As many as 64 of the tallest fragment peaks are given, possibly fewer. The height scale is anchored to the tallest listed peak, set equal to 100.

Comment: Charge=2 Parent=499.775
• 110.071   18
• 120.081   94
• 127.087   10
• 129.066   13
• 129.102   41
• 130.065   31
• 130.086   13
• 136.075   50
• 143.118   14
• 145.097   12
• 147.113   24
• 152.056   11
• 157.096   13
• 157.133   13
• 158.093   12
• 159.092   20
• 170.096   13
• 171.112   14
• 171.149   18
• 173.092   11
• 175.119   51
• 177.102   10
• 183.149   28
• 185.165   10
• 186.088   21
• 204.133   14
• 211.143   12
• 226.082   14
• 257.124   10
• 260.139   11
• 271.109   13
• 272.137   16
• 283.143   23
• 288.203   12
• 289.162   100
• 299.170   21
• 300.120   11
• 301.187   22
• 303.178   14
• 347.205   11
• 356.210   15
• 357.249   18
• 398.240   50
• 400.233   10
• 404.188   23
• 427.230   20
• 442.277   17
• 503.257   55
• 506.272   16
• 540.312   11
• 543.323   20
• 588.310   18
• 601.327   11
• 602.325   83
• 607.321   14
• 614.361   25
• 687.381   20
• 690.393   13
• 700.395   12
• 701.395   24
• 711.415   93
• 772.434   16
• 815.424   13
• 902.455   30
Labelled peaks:
- y1 +R, 175.12
- y4 +AGP, 400.23
- y6 +LT, 614.36
- y7 +P, 711.42
- y7 2+, 356.21
- y1-NH3, 158.09
- y6-NH3 2+, 299.17
- y7-H2O 2+, 347.21
- a2, 260.14
- immonium W, 159.09
Proposed sequence: WTPLTAGPR
Chance of being right: 0.98
Chemical formula: C46H71N13O12 | Share of listed intensity explained: 18% | Bond coverage: 4 of 8 | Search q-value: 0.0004 | Taxon: Cupriavidus metallidurans

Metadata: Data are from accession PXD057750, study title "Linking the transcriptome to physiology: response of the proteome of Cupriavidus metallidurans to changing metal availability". Sample from Cupriavidus metallidurans CH34. Sample details: medium: Tris-buffered mineral salt medium with sodium gluconate. Cleavage enzyme: trypsin. Spectra from Orbitrap Exploris 480, fragmentation method HCD.